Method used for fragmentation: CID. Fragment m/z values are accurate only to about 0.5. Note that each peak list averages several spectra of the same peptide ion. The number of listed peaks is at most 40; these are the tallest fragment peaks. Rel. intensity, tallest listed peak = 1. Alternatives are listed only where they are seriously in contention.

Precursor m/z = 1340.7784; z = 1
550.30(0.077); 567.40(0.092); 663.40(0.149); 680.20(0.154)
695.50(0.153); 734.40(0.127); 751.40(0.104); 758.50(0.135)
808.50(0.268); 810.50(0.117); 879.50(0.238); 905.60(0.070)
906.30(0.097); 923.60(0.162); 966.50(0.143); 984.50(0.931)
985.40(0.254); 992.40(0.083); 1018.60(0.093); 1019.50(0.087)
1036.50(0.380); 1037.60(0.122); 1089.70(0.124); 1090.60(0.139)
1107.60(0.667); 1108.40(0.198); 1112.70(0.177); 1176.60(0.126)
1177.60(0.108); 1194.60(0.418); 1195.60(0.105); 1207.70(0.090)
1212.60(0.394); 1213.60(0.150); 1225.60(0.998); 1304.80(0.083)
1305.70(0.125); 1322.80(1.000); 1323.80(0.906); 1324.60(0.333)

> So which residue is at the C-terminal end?
K, lysine.

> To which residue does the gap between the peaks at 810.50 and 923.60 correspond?
Observed 113.10, residue mass 113.08, matched to leucine or isoleucine (L/I).

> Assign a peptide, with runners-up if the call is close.
DLKPENLLLASK (99%)

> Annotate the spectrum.
758.50 y7
810.50 b7
905.60 b8-H2O
923.60 b8
966.50 y9-H2O
984.50 y9
985.40 y9 isotope
1018.60 b9-H2O
1036.50 b9
1037.60 b9 isotope
1089.70 b10-H2O
1107.60 b10
1108.40 b10 isotope
1112.70 y10
1176.60 b11-H2O
1177.60 b11-H2O isotope
1194.60 b11
1195.60 b11 isotope
1207.70 y11-H2O
1225.60 y11
1322.80 parent-H2O

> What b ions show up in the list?
b7, b8, b9, b10 and b11.

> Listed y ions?
y7, y9, y10 and y11.